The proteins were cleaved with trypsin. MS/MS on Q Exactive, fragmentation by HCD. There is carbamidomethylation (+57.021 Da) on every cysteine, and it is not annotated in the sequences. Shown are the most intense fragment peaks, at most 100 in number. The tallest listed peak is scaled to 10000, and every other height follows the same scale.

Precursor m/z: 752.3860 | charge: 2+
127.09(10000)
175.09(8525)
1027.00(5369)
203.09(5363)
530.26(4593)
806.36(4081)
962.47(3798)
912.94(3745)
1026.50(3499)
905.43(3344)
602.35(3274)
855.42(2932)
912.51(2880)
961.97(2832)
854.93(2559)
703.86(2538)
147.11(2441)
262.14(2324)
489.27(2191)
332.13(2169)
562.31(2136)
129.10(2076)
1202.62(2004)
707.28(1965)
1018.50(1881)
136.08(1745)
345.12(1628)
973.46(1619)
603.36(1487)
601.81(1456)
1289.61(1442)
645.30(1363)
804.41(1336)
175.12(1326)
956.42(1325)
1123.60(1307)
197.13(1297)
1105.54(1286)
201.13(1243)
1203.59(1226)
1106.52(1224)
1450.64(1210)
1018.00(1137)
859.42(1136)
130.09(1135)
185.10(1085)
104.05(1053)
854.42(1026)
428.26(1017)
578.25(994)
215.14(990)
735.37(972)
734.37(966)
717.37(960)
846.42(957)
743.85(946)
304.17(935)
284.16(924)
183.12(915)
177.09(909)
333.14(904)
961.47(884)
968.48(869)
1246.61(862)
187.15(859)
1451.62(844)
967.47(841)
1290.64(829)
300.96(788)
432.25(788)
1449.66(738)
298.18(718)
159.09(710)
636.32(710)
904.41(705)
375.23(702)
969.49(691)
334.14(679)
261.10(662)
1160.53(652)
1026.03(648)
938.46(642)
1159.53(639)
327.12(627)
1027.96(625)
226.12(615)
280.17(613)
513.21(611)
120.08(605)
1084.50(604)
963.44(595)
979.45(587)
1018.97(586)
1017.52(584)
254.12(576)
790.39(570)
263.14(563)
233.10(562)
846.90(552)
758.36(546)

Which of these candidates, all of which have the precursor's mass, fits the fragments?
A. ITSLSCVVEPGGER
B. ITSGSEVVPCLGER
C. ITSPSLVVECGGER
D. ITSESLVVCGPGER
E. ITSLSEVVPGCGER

Candidate C, ITSPSLVVECGGER. A count of matched b and y ions gives 6 for A, 6 for B, 11 for C, 6 for D and 6 for E.

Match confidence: secure, 99%
Marked peaks: 175.12 is y1, 187.15 is a2, 197.13 is b2-H2O, 215.14 is b2, 284.16 is b3-H2O, 304.17 is y2, 578.25 is y5, 601.81 is y11^2, 636.32 is y12-H2O^2, 645.30 is y12^2, 707.28 is y6, 743.85 is prec-NH3^2, 806.36 is y7, 905.43 is y8, 1018.50 is y9, 1105.54 is y10, 1202.62 is y11, 1289.61 is y12